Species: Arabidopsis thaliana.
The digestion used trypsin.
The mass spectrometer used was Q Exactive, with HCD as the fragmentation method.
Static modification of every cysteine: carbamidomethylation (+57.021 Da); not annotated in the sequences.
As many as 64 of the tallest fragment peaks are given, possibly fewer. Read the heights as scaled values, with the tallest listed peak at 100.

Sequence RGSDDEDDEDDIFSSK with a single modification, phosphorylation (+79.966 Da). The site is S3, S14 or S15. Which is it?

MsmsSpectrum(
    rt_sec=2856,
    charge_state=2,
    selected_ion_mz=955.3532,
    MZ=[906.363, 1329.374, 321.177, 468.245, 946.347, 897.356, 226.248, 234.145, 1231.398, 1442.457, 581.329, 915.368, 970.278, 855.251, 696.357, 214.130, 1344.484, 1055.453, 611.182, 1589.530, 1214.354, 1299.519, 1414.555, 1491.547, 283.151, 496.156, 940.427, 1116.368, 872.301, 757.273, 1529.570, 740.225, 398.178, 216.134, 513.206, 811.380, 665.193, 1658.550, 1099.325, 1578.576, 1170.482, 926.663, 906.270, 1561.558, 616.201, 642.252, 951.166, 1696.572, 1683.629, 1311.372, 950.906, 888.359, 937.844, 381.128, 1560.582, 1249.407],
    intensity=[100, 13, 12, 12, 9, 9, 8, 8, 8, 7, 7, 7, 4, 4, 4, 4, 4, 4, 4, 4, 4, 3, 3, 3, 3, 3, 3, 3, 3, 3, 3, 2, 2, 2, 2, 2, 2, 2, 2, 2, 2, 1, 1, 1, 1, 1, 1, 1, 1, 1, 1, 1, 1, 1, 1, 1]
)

The location is S3: RGS[Phospho]DDEDDEDDIFSSK. The ion evidence from y3 at 321.177, y4 at 468.245 and b11 at 1329.374 matches a modified S3 and not a modification on S14. There is a fit between y3 at 321.177, y4 at 468.245 and b11 at 1329.374 and S3, and none between y3 at 321.177, y4 at 468.245 and b11 at 1329.374 and S15.

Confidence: 99%
Ion assignments: 214.130 -> b2, 216.134 -> y2-18, 234.145 -> y2, 283.151 -> b3-98, 321.177 -> y3, 381.128 -> b3, 398.178 -> b4-98, 468.245 -> y4, 496.156 -> b4, 513.206 -> b5-98, 581.329 -> y5, 611.182 -> b5, 616.201 -> b11-98^2+, 642.252 -> b6-98, 665.193 -> b11^2+, 696.357 -> y6, 740.225 -> b6, 757.273 -> b7-98, 811.380 -> y7, 855.251 -> b7, 872.301 -> b8-98, 906.363 -> p-98^2+, 940.427 -> y8, 946.347 -> p-18^2+, 970.278 -> b8, 1055.453 -> y9, 1099.325 -> b9, 1116.368 -> b10-98, 1170.482 -> y10, 1214.354 -> b10, 1231.398 -> b11-98, 1299.519 -> y11, 1311.372 -> b11-18, 1329.374 -> b11, 1344.484 -> b12-98, 1414.555 -> y12, 1442.457 -> b12, 1491.547 -> b13-98, 1529.570 -> y13, 1578.576 -> b14-98, 1589.530 -> b13, 1658.550 -> b14-18, 1696.572 -> y14